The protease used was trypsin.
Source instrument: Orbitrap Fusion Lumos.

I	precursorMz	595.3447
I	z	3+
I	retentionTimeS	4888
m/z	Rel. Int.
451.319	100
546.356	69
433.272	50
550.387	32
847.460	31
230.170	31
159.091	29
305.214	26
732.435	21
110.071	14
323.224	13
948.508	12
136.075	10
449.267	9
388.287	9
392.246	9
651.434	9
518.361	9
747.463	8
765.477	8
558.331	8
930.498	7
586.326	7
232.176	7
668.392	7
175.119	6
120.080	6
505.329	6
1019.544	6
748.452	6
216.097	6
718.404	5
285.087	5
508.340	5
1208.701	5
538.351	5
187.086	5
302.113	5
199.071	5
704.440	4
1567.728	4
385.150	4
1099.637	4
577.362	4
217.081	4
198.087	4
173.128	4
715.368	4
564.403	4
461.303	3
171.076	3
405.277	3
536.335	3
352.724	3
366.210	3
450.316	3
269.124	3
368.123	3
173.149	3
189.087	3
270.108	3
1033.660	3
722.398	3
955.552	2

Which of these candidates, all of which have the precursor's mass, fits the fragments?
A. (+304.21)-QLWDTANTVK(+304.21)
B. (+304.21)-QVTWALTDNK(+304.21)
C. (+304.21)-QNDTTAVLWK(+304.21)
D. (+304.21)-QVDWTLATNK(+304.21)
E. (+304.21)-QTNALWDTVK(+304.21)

(A)
Series b and y, matched ions: 10 for A, 2 for B, 2 for C, 2 for D and 4 for E.

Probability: 0.99
Matched peaks: 159.091 [W immonium], 189.087 [int. DT-CO], 198.087 [int. NT-H2O], 199.071 [int. DT-H2O], 216.097 [int. NT], 217.081 [int. DT], 302.113 [int. WD], 305.214 [intact tag], 405.277 [a(1)], 433.272 [b(1)], 451.319 [y(1)], 518.361 [a(2)], 546.356 [b(2)], 550.387 [y(2)], 651.434 [y(3)], 704.440 [a(3)], 732.435 [b(3)], 747.463 [y(4)-H2O], 748.452 [y(4)-NH3], 765.477 [y(4)], 847.460 [b(4)], 930.498 [b(5)-H2O], 948.508 [b(5)], 1019.544 [b(6)]